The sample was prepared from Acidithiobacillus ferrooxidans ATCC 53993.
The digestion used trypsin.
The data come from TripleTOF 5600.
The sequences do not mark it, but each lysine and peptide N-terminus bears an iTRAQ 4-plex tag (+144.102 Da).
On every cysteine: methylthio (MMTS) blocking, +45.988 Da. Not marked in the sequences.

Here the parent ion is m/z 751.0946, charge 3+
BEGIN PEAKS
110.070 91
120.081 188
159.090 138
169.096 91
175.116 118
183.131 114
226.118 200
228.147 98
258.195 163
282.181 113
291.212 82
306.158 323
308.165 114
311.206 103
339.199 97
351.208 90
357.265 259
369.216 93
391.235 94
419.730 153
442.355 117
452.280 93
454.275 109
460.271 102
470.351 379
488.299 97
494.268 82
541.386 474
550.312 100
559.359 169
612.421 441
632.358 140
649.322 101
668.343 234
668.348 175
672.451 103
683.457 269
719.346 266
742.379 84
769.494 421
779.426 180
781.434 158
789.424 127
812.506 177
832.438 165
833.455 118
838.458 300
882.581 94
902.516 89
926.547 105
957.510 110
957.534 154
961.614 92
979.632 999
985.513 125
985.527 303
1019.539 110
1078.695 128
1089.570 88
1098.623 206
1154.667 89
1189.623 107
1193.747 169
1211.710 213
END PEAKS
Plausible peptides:
  FVSPGFVAIGTELAVAEMLR - 0.90
Mods: only the fixed ones | Formula: C101[13C]3H167N24[15N]O28S | Calculated mass: 2250.2204 Da | Precursor mass error: +18.4 ppm | Share of listed intensity explained: 9% | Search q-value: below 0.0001 | Protein match: TRZ/ATZ family hydrolase (DN052_00315, A0A2W1KIH5) | Measured neutral mass: 2250.262 Da | Stretches of unproven order: F1-G5, V7-I9, G10-E12, A14-L19
Fragment assignments: 120.081 imm. F, 175.116 y1, 460.271 b3-H2O, 632.358 b5, 779.426 b6, 789.424 y7, 902.516 y8, 1189.623 y11